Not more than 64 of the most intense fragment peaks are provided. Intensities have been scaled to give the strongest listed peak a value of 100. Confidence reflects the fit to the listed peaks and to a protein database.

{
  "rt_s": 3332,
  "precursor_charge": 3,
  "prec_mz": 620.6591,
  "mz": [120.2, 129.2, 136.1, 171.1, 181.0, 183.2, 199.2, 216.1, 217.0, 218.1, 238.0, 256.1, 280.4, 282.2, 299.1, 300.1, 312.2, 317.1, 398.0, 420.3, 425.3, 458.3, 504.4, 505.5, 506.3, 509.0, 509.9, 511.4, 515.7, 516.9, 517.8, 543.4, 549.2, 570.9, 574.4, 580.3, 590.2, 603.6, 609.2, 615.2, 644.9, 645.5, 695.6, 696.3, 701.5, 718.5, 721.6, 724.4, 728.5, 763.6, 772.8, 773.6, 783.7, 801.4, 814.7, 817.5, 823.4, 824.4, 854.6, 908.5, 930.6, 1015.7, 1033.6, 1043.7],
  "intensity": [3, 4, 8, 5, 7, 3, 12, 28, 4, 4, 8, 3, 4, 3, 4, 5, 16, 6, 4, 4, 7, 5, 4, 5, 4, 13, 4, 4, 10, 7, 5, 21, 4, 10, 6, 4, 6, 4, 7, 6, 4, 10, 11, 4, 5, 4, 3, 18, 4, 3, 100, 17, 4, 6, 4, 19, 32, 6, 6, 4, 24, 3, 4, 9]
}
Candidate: SQTPGTAALPFTERLDR (0.99)
PTMs: none
Formula: C80H130N24O27
Intensity explained: 40%
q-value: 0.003
Stretches of unproven order: S1-Q2, A7-L9, P10-R17
Explained peaks: 772.8 (y14++), 823.4 (y15++), 216.1 (b2), 724.4 (y13++), 199.2 (b2-NH3), 695.6 (y12++), 515.7 (y14+++), 317.1 (b3), 1033.6 (y8), 644.9 (y11++), 120.2 (imm(F))

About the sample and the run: Sample species: Methylorubrum extorquens PA1. The study examines how rare-earth elements such as La3+ regulate methanol dehydrogenases and other proteins in the phyllosphere bacterium Methylobacterium extorquens PA1. Proteomes of bacteria recovered from Arabidopsis thaliana leaves (in planta) were compared with those of bacteria grown on plates, and La3+-regulated proteins were identified in defined media. Proteins were proteolysed with trypsin. Data were collected with HCD fragmentation on Orbitrap Fusion. MS2 resolution: low (0.5 m/z tolerance).